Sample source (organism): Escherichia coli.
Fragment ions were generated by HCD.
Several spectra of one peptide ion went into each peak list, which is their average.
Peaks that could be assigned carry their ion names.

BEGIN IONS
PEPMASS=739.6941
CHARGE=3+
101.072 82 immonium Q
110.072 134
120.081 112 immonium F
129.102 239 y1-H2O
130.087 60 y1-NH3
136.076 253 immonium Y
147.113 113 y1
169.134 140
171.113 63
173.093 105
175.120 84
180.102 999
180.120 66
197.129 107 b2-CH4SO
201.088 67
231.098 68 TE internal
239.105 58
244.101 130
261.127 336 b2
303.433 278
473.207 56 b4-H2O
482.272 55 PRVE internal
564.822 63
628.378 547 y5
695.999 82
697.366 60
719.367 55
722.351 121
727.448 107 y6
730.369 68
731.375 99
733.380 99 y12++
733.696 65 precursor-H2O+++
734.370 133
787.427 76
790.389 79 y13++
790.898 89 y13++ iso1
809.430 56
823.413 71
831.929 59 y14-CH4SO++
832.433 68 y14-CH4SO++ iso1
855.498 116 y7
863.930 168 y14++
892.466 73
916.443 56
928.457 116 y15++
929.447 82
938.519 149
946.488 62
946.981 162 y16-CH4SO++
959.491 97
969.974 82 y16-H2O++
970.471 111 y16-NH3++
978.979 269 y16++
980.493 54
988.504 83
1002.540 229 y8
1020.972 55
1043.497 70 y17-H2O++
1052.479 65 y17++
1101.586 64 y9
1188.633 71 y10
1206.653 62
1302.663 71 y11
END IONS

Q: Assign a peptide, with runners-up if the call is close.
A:
* LM(ox)TEFNYNSVM(ox)QVPRVEK, 99%